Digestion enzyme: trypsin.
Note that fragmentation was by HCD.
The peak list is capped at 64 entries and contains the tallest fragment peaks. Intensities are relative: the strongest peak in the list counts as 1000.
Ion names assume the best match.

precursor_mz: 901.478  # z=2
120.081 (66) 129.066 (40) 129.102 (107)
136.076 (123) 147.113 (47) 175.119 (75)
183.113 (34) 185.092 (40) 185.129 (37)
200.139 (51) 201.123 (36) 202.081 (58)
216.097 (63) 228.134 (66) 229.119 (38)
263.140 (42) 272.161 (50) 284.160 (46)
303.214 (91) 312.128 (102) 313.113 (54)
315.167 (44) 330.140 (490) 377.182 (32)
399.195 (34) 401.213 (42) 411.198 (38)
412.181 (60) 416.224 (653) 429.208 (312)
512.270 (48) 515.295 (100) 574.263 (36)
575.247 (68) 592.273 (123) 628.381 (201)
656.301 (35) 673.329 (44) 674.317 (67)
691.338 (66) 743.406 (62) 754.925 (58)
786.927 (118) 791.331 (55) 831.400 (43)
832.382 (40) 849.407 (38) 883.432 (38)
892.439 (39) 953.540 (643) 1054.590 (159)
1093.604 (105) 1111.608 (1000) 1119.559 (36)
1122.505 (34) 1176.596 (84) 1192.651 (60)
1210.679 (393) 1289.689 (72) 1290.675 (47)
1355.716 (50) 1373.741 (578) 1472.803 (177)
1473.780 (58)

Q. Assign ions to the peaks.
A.
175.119  y1 +R
416.224  y4 +PSG
515.295  y5 +V
628.381  y6 +L
743.406  y7 +D
953.540  y9 +PI
1054.590  y10 +T
1111.608  y11 +G
1210.679  y12 +V
1373.741  y13 +Y
1472.803  y14 +V
202.081  b2 +NS
330.140  b3 +Q
429.208  b4 +V
592.273  b5 +Y
691.338  b6 +V
849.407  b8 +GT
399.195  y4-NH3
1093.604  y11-H2O
1192.651  y12-H2O
1355.716  y13-H2O
312.128  b3-H2O
313.113  b3-NH3
411.198  b4-H2O
412.181  b4-NH3
574.263  b5-H2O
575.247  b5-NH3
673.329  b6-H2O
674.317  b6-NH3
831.400  b8-H2O
832.382  b8-NH3
401.213  a4
185.092  PS internal
200.139  QV-CO internal
201.123  ID-CO internal
216.097  SQ internal
228.134  QV internal
229.119  ID internal
263.140  VY internal
284.160  VPS internal
315.167  SQV internal
136.076  Y immonium

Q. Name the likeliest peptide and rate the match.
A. NSQVYVGTPIDLVPSGR (0.99)

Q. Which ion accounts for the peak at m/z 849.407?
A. The peak at m/z 849.407 is b8: the first 8 residues (NSQVYVGT), charge 1+.